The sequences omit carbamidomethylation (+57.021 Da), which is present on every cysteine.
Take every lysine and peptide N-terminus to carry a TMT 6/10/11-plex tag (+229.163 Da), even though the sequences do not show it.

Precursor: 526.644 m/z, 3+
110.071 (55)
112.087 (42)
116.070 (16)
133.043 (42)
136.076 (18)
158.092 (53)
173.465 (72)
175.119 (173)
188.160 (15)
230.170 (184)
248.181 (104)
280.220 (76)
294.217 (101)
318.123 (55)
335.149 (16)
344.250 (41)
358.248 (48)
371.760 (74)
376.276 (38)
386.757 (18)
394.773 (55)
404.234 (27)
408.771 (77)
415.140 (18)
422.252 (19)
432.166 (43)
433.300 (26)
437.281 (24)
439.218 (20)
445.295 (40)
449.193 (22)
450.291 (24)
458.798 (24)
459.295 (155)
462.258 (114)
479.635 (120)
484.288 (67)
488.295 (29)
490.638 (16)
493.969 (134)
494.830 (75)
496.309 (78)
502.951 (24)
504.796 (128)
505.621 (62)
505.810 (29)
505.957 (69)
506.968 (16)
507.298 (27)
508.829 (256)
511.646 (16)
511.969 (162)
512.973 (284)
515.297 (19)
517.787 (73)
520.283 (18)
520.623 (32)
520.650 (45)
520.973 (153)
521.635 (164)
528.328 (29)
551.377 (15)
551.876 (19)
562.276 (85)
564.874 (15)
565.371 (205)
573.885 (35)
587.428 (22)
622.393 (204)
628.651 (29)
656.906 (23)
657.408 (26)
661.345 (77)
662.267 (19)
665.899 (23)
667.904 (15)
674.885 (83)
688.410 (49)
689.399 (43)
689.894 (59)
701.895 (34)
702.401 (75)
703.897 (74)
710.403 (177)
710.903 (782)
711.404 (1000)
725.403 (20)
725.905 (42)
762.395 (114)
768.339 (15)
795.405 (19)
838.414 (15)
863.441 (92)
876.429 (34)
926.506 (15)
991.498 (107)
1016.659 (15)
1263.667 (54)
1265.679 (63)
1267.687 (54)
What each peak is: 112.087 is imm. R-NH3, 133.043 is imm. C(cam), 158.092 is y1-NH3, 175.119 is y1, 230.170 is tag ion, 294.217 is b1++, 318.123 is y2-NH3, 335.149 is y2, 358.248 is b2++, 408.771 is b3++, 432.166 is y3-NH3, 449.193 is y3, 450.291 is b4-H2O++, 459.295 is b4++, 508.829 is b5++, 520.973 is p-NH3+++, 562.276 is y4, 565.371 is b6++, 587.428 is b1, 622.393 is b7++, 661.345 is y5, 762.395 is y6, 863.441 is y7, 991.498 is y8, 1016.659 is b5
Sequence: KQTTVLNCR (almost certain)
Modified residues: only the fixed ones; Intensity explained: 30%; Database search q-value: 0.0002; Protein: Kinesin-like protein (CTHT_0068430, G0SH24); Location: 791-799; Taxon: Chaetomium thermophilum; Observed mass: 1576.910 Da

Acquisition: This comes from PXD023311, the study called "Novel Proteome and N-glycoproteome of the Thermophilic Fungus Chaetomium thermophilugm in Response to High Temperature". The sample was prepared from Thermochaetoides thermophila. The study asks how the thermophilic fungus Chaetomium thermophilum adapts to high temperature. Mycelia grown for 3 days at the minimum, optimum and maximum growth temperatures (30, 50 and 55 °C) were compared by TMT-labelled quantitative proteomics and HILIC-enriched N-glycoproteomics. Experimental condition: strain: CGMCC 3.17990; material: mycelium; medium: CCM medium; time: 3 days growth; temperature: 30, 50 and 55 °C mixed in one TMT set; fraction: 15. Proteins were proteolysed with trypsin. Instrument: Q Exactive Plus, HCD.